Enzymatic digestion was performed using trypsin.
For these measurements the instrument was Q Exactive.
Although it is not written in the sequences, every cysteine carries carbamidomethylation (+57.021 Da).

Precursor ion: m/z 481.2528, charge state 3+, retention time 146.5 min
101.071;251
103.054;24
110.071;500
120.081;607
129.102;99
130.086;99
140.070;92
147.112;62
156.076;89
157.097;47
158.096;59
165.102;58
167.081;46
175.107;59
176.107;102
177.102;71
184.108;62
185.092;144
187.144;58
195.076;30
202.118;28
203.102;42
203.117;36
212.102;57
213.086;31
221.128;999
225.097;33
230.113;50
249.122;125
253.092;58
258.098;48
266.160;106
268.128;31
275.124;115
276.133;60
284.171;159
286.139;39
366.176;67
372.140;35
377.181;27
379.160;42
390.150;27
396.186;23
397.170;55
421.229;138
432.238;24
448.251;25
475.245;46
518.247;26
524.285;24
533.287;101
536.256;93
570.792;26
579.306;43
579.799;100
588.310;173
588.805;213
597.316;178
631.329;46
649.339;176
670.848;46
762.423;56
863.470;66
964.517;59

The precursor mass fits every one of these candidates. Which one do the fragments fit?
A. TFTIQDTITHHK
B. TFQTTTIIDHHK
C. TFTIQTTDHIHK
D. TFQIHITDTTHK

Choose B, TFQTTTIIDHHK. Series b and y, matched ions: 7 for A, 14 for B, 7 for C and 9 for D.

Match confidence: almost certain
Fragment assignments: {"147.112": "y1 +K", "284.171": "y2 +H", "421.229": "y3 +H", "536.256": "y4 +D", "649.339": "y5 +I", "762.423": "y6 +I", "863.470": "y7 +T", "432.238": "y7++", "964.517": "y8 +T", "533.287": "y9++ +T", "597.316": "y10++ +Q", "670.848": "y11++ +F", "249.122": "b2 +TF", "377.181": "b3 +Q", "129.102": "y1-H2O", "130.086": "y1-NH3", "266.160": "y2-H2O", "518.247": "y4-H2O", "631.329": "y5-H2O", "524.285": "y9-H2O++", "588.310": "y10-H2O++", "588.805": "y10-NH3++", "570.792": "b10-H2O++", "221.128": "a2", "475.245": "prec-H2O+++", "175.107": "int(TT-CO)", "185.092": "int(TT-H2O)", "202.118": "int(QT-CO)", "203.102": "int(TT)", "212.102": "int(QT-H2O)", "225.097": "int(DH-CO)", "230.113": "int(QT)", "253.092": "int(DH)", "275.124": "int(HH)", "276.133": "int(FQ)", "366.176": "int(IDH)", "390.150": "int(DHH)", "101.071": "Imm-Q", "110.071": "Imm-H", "120.081": "Imm-F"}